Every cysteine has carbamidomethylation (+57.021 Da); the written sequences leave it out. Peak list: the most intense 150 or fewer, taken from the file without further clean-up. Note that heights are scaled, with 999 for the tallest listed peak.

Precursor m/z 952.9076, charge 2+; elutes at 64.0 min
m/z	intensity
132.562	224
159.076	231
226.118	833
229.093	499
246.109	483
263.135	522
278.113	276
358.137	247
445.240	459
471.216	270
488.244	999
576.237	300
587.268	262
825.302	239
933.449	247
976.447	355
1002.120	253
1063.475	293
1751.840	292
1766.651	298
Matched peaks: y2 = 263.14; y4 = 488.24; y8 = 976.45; y9 = 1063.48; b2 = 229.09; b3 = 358.14; y1-NH3 = 159.08; y2-NH3 = 246.11; y4-NH3 = 471.22; b7-NH3 = 825.30; PQ internal = 226.12; NY internal = 278.11
Best candidate: NNEGTYYSPNYNPQSR(cit)
Conf.: possible, 40%
Other possibilities: another sequence or form - possible, 60%
Precursor neutral mass: 1903.801 Da

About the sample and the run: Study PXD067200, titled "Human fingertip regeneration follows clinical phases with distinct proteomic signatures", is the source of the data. Organism(s): Homo sapiens. Sample details: material: wound fluid; clinical group: fingertip amputation wound; treatment: silicone finger cap. The peptides come from proteins digested with trypsin. Note that the instrument was Q Exactive HF.